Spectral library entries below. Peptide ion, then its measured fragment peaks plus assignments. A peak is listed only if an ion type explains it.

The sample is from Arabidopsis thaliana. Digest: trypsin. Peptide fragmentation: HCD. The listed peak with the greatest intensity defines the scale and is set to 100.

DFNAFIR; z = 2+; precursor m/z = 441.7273
112.09 1 Imm-R-NH3
120.08 64 Imm-F
157.11 2 y(1)-H2O
158.09 8 y(1)-NH3
175.12 32 y(1)
186.09 8 int(NA)
191.12 1 int(AF-CO)
219.11 5 int(AF)
233.16 7 int(FI-CO)
235.11 100 a(2)
245.09 2 b(2)-H2O
261.16 4 int(FI)
262.12 4 int(FN)
263.10 8 b(2)
271.18 12 y(2)-NH3
288.20 15 y(2)
333.16 13 int(FNA)
359.13 2 b(3)-H2O
377.14 2 b(3)
418.24 7 y(3)-NH3
435.27 18 y(3)
489.28 2 y(4)-NH3
506.31 26 y(4)
603.32 23 y(5)-NH3
620.35 51 y(5)
Probability correct: 0.90
Competing matches: FDGGAFLR 0.05

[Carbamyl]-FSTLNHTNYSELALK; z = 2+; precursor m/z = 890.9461
147.11 100 y(1)
163.09 38 a(1)
187.14 11 int(TL-CO)
191.08 37 b(1)
215.14 16 int(TL)
242.19 15 y(2)-H2O
252.11 13 int(NH)
260.10 17 b(2)-H2O
260.20 76 y(2)
278.12 15 b(2)
331.23 51 y(3)
361.15 55 b(3)-H2O
379.16 22 b(3)
444.32 24 y(4)
474.24 23 b(4)-H2O
660.40 15 y(6)
743.35 25 b(6)
752.35 18 b(13)-H2O++
787.40 19 y(14)-NH3++
823.46 19 y(7)
844.40 22 b(7)
958.44 20 b(8)
1038.54 52 y(9)
1175.60 41 y(10)
1289.66 28 y(11)
1319.57 21 b(11)-H2O
1320.55 32 b(11)-NH3
1337.57 63 b(11)
1450.66 20 b(12)
1521.69 18 b(13)
Probability correct: 0.90

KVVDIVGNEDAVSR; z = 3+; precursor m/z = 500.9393
158.09 7 y(1)-NH3
159.08 6 int(DA-CO)
172.07 13 int(GN)
175.12 36 y(1)
187.07 5 int(DA)
200.18 11 a(2)
211.14 7 b(2)-NH3
245.12 20 y(2)-NH3
258.14 6 int(AVS)
262.15 57 y(2)
314.17 10 int(VVD)
327.24 21 b(3)
328.19 14 int(VDI)
343.21 6 y(3)-H2O
361.22 45 y(3)
424.25 15 b(4)-H2O
427.26 10 int(VVDI)
432.26 96 y(4)
442.27 33 b(4)
527.36 28 a(5)
547.28 100 y(5)
555.35 81 b(5)
626.42 8 a(6)
654.42 15 b(6)
658.31 20 y(6)-H2O
676.32 35 y(6)
711.44 13 b(7)
790.37 19 y(7)
829.38 7 y(8)-H2O
830.36 45 y(8)-NH3
847.39 67 y(8)
929.44 5 y(9)-NH3
Probability correct: 0.99